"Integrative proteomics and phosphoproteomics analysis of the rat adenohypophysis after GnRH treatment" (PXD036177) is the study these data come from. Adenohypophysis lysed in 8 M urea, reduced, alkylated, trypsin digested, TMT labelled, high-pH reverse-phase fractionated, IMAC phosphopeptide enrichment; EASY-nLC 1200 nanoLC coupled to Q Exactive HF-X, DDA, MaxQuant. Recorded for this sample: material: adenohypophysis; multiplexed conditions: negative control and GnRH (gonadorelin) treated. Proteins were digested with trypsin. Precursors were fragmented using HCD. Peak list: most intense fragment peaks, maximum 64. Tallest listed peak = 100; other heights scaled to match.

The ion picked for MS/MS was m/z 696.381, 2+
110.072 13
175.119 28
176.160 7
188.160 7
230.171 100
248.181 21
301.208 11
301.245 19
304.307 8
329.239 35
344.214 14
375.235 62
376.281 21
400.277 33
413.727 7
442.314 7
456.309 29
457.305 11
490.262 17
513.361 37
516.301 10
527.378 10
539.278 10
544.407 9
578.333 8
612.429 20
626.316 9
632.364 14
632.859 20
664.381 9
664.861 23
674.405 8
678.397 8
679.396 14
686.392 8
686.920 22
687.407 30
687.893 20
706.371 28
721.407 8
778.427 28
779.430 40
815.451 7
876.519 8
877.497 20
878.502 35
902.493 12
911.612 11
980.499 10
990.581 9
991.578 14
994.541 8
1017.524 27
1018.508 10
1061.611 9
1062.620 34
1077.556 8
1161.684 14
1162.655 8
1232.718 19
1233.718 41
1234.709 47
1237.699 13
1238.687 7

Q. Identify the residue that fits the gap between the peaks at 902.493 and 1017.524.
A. The step is 115.031; asparagine (N) with deamidation has residue mass 115.027 and matches it.

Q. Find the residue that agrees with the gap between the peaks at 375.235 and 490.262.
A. The spacing of 115.027 matches asparagine (N) with deamidation, whose residue mass is 115.027.

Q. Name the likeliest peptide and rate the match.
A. [+229.1629]-NSFQPVN[+0.9840]SLR
ID confidence: 98%
Close rivals: n/a

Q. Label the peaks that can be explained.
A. 175.119 y1, 230.171 whole tag, 344.214 b1, 375.235 y3, 490.262 y4, 686.392 y6, 706.371 b4, 902.493 b6, 1017.524 b7

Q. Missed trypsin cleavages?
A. No.

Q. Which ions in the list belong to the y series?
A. y1, y3, y4 and y6.